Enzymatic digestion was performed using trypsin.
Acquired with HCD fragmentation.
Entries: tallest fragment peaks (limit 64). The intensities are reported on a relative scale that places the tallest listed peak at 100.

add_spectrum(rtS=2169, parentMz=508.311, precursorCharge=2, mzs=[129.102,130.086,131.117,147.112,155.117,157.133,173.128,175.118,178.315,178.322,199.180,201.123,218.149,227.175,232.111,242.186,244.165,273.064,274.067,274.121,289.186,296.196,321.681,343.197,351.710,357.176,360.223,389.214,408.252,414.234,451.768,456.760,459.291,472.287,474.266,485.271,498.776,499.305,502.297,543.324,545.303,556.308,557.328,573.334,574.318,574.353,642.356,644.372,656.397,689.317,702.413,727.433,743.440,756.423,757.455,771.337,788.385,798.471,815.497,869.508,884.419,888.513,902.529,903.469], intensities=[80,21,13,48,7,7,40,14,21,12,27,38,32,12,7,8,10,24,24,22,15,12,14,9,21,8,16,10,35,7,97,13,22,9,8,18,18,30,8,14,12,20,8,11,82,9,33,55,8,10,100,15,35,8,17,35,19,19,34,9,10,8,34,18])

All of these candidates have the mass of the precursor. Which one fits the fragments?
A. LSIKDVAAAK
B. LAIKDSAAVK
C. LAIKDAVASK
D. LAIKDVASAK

LSIKDVAAAK, labeled A. Matches (b and y ions) = 18 for A, 4 for B, 4 for C and 6 for D.

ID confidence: 0.99
Identified fragments: 129.10 -> y1-H2O, 130.09 -> y1-NH3, 147.11 -> y1, 173.13 -> a2, 201.12 -> b2, 218.15 -> y2, 242.19 -> IK internal, 289.19 -> y3, 296.20 -> b3-H2O, 343.20 -> y4-NH3, 351.71 -> y7(2+), 357.18 -> DVAA internal, 360.22 -> y4, 408.25 -> y8(2+), 414.23 -> KDVA internal, 451.77 -> y9(2+), 459.29 -> y5, 499.31 -> p-H2O(2+), 556.31 -> y6-H2O, 557.33 -> b5, 574.32 -> y6, 656.40 -> b6, 702.41 -> y7, 727.43 -> b7, 798.47 -> b8, 815.50 -> y8, 869.51 -> b9, 902.53 -> y9
Looks chimeric with: VNDRNGDLPADIAR [z=3] - 175.12 -> y1, 474.27 -> y4, 545.30 -> y5, 642.36 -> y6, 771.34 -> b7, 884.42 -> b8